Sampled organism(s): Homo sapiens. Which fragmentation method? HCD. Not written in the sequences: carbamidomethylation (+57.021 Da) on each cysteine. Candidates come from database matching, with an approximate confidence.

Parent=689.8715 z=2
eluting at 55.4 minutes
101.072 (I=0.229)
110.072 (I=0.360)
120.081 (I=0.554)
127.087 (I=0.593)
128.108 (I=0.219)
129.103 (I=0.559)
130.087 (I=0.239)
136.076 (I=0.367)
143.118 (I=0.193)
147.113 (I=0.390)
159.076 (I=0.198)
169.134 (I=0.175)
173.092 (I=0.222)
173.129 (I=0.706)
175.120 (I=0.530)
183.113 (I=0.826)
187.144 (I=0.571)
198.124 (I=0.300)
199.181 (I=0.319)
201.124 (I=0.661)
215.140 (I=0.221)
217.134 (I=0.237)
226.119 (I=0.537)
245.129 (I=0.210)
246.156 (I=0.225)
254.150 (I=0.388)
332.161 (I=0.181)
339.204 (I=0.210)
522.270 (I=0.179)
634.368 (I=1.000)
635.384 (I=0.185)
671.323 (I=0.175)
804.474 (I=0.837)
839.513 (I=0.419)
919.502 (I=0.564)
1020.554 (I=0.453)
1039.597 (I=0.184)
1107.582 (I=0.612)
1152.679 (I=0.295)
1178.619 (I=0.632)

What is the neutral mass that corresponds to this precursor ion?
1377.728 Da, which is the difference m/z − 1.00728 multiplied by 2.

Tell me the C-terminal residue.
R, that is, arginine.

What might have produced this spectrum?
VTASTDGIGFAIAR
P(correct): 0.99

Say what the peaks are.
y6 634.368
y8 804.474
b2-H2O 183.113
a2 173.129
b2 201.124
y12 1178.619
y11 1107.582
y9 919.502
imm F 120.081
y1 175.120
y10 1020.554
b3-H2O 254.150
y2 246.156
internal TA 173.092
internal AS 159.076

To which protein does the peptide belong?
Dehydrogenase/reductase SDR family member 4-like 2 (DHRS4L2, Q6PKH6), residues 37 to 50; number of other genes with the same peptide: 1.

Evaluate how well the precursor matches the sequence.
Calc. m/z 689.8699, error +2.3 ppm.

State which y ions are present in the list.
y1, y2, y6, y8, y9, y10, y11 and y12.

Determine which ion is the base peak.
The peak at m/z 634.368 is the ion y6, which here means the last 6 residues (GFAIAR), charge 1+.